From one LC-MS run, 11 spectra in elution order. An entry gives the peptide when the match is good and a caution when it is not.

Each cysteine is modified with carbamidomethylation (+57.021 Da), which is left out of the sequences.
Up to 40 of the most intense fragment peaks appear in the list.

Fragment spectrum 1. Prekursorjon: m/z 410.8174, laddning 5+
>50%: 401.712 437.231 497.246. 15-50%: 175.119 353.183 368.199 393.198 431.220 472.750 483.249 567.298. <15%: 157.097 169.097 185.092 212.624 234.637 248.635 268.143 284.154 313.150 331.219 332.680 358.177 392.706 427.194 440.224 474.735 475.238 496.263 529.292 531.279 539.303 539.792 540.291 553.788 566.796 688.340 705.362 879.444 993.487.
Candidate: TRTHAPASGNLAAPSSAERR
Conf.: very high
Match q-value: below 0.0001
Source protein: Translation initiation factor IF-2 (infB, Q9AC25)
Stretches of unproven order: T1-H4, S8-G9, S15-E18
Explained peaks:
ion	m/z
int PS-CO	157.097
int AP	169.097
y1	175.119
int PS	185.092
b4^2	248.635
y7^3	268.143
b5^2	284.154
int PASG	313.150
y2	331.219
b6^2	332.680
y6^2	353.183
b7^2	368.199
y7-H2O^2	392.706
y7-NH3^2	393.198
y7^2	401.712
int PASGN	427.194
b9-H2O^2	431.220
y8^2	437.231
b9^2	440.224
y9^2	472.750
b4	496.263
b10^2	497.246
y10^2	529.292
a5	539.303
b11^2	553.788
b5	567.298
y6-NH3	688.340
y6	705.362
b9	879.444
b10	993.487

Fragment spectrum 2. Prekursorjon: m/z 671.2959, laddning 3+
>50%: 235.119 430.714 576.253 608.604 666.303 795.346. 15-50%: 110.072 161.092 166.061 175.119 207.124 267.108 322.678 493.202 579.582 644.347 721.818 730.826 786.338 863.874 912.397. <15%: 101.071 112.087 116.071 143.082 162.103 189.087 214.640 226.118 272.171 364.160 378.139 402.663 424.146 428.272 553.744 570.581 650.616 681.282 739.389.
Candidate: TSPHEEPQMDTDSERPR
Conf.: very high
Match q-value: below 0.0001
Source protein: General stress protein GsiB (CCNA_01236, A0A0H3C7G4)
Stretches of unproven order: T1-S2, P7-Q8, M9-D10, T11-D12, S13-E14
Explained peaks:
ion	m/z
imm Q	101.071
imm H	110.072
imm R-NH3	112.087
a2	161.092
y1	175.119
b2	189.087
int PH-CO	207.124
y3^2	214.640
int PQ	226.118
int PH	235.119
int HE	267.108
y2	272.171
y5^2	322.678
int PHE	364.160
y3	428.272
y7^2	430.714
int PHEE	493.202
y9^2	553.744
y14^3	576.253
y15^3	608.604
y5	644.347
y11^2	666.303
b6	681.282
y12-H2O^2	721.818
y12^2	730.826
y13-H2O^2	786.338
y13^2	795.346
y14^2	863.874
y15^2	912.397

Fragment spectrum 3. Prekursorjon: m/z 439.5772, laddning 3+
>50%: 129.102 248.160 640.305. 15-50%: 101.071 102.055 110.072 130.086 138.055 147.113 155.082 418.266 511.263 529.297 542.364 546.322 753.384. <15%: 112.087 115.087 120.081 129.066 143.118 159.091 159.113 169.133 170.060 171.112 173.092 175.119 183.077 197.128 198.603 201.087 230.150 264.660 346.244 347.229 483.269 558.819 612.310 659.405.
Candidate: EATRAEIQAVTK
Conf.: very high
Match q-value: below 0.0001
Source protein: YdcF-like family protein (CCNA_02301, A0A0H3C9H1)
Stretches of unproven order: E1-A2, T3-E6
Explained peaks:
ion	m/z
imm Q	101.071
a1	102.055
imm R-NH3	112.087
y1-H2O	129.102
y1-NH3	130.086
int AV-CO	143.118
y1	147.113
int AV	171.112
a2	173.092
b2-H2O	183.077
b2	201.087
y2-H2O	230.150
y2	248.160
y5-H2O^2	264.660
y3	347.229
y4	418.266
b5-H2O	511.263
y5-NH3	529.297
y5	546.322
y10^2	558.819
b6-H2O	640.305
y6	659.405
b7-H2O	753.384

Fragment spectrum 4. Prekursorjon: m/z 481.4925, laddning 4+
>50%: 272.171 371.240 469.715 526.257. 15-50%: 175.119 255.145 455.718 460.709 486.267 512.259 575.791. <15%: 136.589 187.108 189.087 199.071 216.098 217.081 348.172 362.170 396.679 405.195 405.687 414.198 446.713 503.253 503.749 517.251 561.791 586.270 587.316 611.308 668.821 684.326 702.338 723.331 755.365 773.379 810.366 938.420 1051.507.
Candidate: WRNEHSQIVADTDVPR
Conf.: very high
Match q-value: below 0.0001
Source protein: Metal-dependent hydrolase (CCNA_00695, A0A0H3C7L1)
Stretches of unproven order: W1-E4
Explained peaks:
ion	m/z
y2^2	136.589
y1	175.119
int DT-CO	189.087
int DT-H2O	199.071
int SQ	216.098
int DT	217.081
y2-NH3	255.145
y2	272.171
b5^2	362.170
y3	371.240
b6-H2O^2	396.679
b6^2	405.687
b7-H2O^2	460.709
b7^2	469.715
y4	486.267
b8-H2O^2	517.251
b8^2	526.257
b9^2	575.791
b4	586.270
y5	587.316
b10^2	611.308
b11^2	668.821
y6-H2O	684.326
y6	702.338
b5	723.331
y7-H2O	755.365
y7	773.379
b6	810.366
b7	938.420
b8	1051.507

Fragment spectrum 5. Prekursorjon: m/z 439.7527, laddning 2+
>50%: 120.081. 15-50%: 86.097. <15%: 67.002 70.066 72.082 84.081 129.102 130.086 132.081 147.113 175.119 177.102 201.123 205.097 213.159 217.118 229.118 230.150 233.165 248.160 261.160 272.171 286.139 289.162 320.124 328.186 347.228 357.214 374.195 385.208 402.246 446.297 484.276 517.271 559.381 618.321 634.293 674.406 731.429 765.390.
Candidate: FGDLVVTK
Conf.: very high
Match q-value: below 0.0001
Source protein: Small ribosomal subunit protein uS7 (rpsG, B8H415)
Stretches of unproven order: none
Explained peaks:
ion	m/z
imm V	72.082
imm K-NH3	84.081
imm L/I	86.097
imm F	120.081
y1-H2O	129.102
y1-NH3	130.086
y1	147.113
a2	177.102
int VT	201.123
b2	205.097
int LV	213.159
int DL	229.118
y2-H2O	230.150
y2	248.160
int GDL	286.139
b3	320.124
int DLV	328.186
y3	347.228
y7-H2O^2	357.214
int GDLV	385.208
y4	446.297
y5	559.381
y6	674.406
y7	731.429
Likely also present: LFTDIGGR, charge 2, m/z 439.74; its peaks: y1 175.119, b2 261.160, y3 289.162, y4 402.246, y5 517.271, y6 618.321, y7 765.390

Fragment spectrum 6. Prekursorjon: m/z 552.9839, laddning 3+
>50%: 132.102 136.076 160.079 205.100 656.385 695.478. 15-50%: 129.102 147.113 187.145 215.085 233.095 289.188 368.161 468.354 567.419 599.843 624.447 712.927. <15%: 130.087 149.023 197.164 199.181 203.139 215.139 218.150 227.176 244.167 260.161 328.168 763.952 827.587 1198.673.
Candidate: MTLLSDEVRLPIAAK
Conf.: high
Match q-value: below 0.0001
Source protein: Magnesium transporter MgtE intracellular domain-containing protein (CCNA_02138, A0A0H3C9Y2)
Stretches of unproven order: M1-T2, S5-I12
Explained peaks:
ion	m/z
y1-H2O	129.102
y1-NH3	130.087
y1	147.113
a2	205.100
b2-H2O	215.085
y2	218.150
b2	233.095
y3	289.188
b3-H2O	328.168
y11^2	599.843
y12^2	656.385
y13^2	712.927
y11	1198.673

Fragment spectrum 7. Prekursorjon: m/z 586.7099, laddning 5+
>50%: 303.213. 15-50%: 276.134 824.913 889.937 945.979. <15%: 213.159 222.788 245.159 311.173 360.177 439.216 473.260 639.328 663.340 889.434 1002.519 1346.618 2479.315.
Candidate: LVFQAVHMILEGDFQRPWTDKDKR
Conf.: high
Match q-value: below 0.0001
Source protein: Low-affinity zinc transport protein (CCNA_00323, A0A0H3C3B1)
Stretches of unproven order: L1-V2, F3-M8, G12-D22, K23-R24
Explained peaks:
ion	m/z
b2	213.159
int FQ	276.134
y2	303.213
y13^2	824.913
y14^2	889.434
y14^2 M+1	889.937
y15^2	945.979
y16^2	1002.519

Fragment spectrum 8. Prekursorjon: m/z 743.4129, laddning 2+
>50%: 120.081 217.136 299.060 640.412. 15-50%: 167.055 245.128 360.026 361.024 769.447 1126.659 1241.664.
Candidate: MIDPFLEPGVLVR
Conf.: high
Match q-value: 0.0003
Source protein: DUF3553 domain-containing protein (CCNA_03583, A0A0H3CDG9)
Stretches of unproven order: M1-I2, P4-L6, P8-R13
Explained peaks:
ion	m/z
imm F	120.081
a2	217.136
b2	245.128
y6	640.412
y7	769.447
y10	1126.659

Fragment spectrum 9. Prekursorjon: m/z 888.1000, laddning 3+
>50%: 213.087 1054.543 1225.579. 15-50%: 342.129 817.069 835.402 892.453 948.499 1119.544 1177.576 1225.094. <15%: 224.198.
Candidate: VNPDEPDLLNFLGYSWIDRNER
Conf.: low
Explained peaks:
ion	m/z
int PD	213.087
int PDE	342.129
y20^3	817.069
y13^2	835.402
y15^2	948.499
y17^2	1054.543
y20^2	1225.094

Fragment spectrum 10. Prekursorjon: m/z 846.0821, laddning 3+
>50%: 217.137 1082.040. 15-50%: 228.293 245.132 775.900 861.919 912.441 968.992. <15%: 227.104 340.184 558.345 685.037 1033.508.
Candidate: MIEPELTGDFATLMGWADQVRR
Conf.: high
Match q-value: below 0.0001
Source protein: Pyruvate, phosphate dikinase (CCNA_01538, A0A0H3C7L8)
Stretches of unproven order: M1-I2, G8-D9, F10-D18, Q19-R22
Explained peaks:
ion	m/z
a2	217.137
int EP	227.104
b2	245.132
int IEP	340.184
y4	558.345
y13^2	775.900
y15^2	861.919
y16^2	912.441
y17^2	968.992
y18^2	1033.508
y19^2	1082.040

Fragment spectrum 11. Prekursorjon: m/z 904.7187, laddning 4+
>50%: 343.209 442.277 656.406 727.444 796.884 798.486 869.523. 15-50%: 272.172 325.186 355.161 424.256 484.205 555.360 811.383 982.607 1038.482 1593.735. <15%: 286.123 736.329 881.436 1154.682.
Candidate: AIPLNVSAPFHCPLMQPAADEMATALAAATIVAPR
Conf.: high
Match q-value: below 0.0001
Source protein: Malonyl CoA-acyl carrier protein transacylase (CCNA_01746, A0A0H3C853)
Stretches of unproven order: A1-A23, T24-A25, P34-R35
Explained peaks:
ion	m/z
y2	272.172
int PLN	325.186
y3	343.209
int PAAD	355.161
int PLNV	424.256
y4	442.277
int PAADE	484.205
y5	555.360
y6	656.406
y7	727.444
y8	798.486
y9	869.523
y10	982.607
y12	1154.682

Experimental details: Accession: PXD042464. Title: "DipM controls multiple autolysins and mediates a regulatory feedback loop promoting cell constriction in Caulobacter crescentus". The sample derives from Caulobacter vibrioides. Sample conditions: strain: NA1000 derivative; material: cells; extract: anti-FLAG co-immunoprecipitation after formaldehyde crosslinking. Digestion enzyme: trypsin. Tandem mass spectra were obtained on Q Exactive Plus by means of HCD fragmentation.